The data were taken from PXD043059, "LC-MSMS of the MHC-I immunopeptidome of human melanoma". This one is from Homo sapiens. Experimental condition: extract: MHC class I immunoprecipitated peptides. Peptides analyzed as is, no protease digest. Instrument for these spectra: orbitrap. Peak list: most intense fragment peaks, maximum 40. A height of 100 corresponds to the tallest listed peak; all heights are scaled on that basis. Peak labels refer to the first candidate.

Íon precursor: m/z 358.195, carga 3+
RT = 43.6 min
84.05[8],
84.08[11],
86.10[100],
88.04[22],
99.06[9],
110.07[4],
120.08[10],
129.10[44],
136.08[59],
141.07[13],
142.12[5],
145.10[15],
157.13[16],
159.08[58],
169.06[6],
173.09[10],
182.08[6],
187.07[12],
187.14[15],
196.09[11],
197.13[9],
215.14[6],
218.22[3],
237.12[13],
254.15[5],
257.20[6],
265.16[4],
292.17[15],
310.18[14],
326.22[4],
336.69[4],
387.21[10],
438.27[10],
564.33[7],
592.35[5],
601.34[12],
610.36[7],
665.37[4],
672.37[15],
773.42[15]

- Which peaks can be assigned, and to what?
  m/z 84.08: immonium K-NH3
m/z 86.10: immonium L/I
m/z 88.04: a1
m/z 136.08: immonium Y
m/z 145.10: TA-CO internal
m/z 159.08: a2
m/z 169.06: b2-H2O
m/z 173.09: TA internal
m/z 182.08: y1
m/z 187.07: b2
m/z 187.14: IT-CO internal
m/z 197.13: IT-H2O internal
m/z 215.14: IT internal
m/z 257.20: KK internal
m/z 292.17: y2-H2O
m/z 310.18: y2
m/z 336.69: y5²⁺
m/z 387.21: y6²⁺
m/z 438.27: y3
m/z 601.34: y4
m/z 672.37: y5
m/z 773.42: y6

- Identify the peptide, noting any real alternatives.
  DAITAYKKY (confident)

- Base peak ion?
  The m/z 86.10 peak is immonium L/I, meaning the immonium ion of leucine or isoleucine.